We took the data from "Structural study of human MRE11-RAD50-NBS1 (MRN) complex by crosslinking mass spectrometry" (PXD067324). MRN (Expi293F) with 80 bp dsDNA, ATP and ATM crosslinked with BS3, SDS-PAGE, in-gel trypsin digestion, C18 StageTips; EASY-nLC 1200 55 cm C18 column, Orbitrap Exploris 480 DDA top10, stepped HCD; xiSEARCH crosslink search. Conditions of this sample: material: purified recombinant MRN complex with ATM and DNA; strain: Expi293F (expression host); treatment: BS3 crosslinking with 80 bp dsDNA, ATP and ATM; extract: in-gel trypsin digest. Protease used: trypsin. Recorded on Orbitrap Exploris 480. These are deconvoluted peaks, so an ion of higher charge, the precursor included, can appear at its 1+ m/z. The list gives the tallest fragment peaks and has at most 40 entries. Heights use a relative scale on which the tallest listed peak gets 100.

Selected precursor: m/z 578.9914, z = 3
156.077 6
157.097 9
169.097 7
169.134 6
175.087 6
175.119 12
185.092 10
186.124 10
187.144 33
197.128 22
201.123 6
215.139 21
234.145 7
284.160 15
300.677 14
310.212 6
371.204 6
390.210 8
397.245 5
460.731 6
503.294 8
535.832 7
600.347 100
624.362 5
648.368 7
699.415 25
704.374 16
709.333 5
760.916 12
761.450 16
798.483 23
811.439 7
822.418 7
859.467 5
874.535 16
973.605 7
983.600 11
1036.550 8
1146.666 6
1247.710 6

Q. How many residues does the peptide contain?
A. Its length is 14 residues.

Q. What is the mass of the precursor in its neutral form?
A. Evaluating 3 × (m/z − 1.00728) gives 1733.952 Da.

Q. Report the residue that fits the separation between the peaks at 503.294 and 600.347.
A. A difference of 97.053 is observed; it matches proline (P), residue mass 97.053.

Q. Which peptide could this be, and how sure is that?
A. LTIC(+57.02)TYK(+57.02)VVPLSQR, 90%

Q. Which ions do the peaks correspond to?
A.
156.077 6 n/a
157.097 9 n/a
169.097 7 n/a
169.134 6 n/a
175.087 6 n/a
175.119 12 y1
185.092 10 n/a
186.124 10 n/a
187.144 33 a2
197.128 22 b2-H2O
201.123 6 internal-LS
215.139 21 b2
234.145 7 n/a
284.160 15 n/a
300.677 14 y5++
310.212 6 b3-H2O
371.204 6 n/a
390.210 8 y3
397.245 5 internal-VPLS
460.731 6 b7-NH3++
503.294 8 y4
535.832 7 n/a
600.347 100 y5
624.362 5 y10++
648.368 7 n/a
699.415 25 y6
704.374 16 y11++
709.333 5 n/a
760.916 12 y12++
761.450 16 n/a
798.483 23 y7
811.439 7 y13++
822.418 7 n/a
859.467 5 n/a
874.535 16 n/a
973.605 7 n/a
983.600 11 y8
1036.550 8 b8
1146.666 6 y9
1247.710 6 y10

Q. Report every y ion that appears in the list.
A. y1, y3, y4, y5, y6, y7, y8, y9, y10, y11, y12 and y13.

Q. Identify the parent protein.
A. Serine-protein kinase ATM (ATM, Q13315), residues 2750 to 2763.